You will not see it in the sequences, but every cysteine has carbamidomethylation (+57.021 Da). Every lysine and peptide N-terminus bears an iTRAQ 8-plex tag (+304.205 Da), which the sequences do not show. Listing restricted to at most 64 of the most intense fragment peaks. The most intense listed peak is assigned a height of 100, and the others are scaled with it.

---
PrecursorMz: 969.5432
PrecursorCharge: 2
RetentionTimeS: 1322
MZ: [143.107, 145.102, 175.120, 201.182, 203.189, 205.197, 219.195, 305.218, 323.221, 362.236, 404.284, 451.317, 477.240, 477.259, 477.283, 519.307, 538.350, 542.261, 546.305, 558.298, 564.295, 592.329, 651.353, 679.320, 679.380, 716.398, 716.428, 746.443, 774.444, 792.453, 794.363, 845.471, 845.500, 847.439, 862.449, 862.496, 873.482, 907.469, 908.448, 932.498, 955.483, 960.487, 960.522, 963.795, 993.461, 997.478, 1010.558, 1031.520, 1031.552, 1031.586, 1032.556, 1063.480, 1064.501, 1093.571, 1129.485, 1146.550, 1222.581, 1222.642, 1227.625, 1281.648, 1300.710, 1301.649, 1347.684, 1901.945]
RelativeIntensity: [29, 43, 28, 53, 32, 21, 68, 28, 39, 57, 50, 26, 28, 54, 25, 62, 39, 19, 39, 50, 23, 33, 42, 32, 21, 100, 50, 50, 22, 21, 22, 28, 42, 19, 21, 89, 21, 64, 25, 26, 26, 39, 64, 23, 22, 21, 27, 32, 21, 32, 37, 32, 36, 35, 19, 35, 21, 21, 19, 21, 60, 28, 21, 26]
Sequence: VDLNVPLDDN[Deamidated]SK
P(correct): 95%
Formula: C70[13C]14H140N20[15N]2O29
Calculated mass: 1937.0567 Da
Share of listed intensity explained: 16%
Bonds covered: 6 of 11
Annotated peaks: 404.284 [b1], 451.317 [y1], 519.307 [b2], 538.350 [y2], 746.443 [b4], 845.500 [b5], 960.522 [precursor-H2O^2+], 1093.571 [y7]

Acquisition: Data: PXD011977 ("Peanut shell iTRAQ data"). Material from Arachis hypogaea was analysed. Recorded for this sample: run type: fraction series; material: shell; extract: high-pH reversed-phase peptide fraction; itraq channels: mixed treatment conditions. Digestion: trypsin. Instrument = TripleTOF 5600.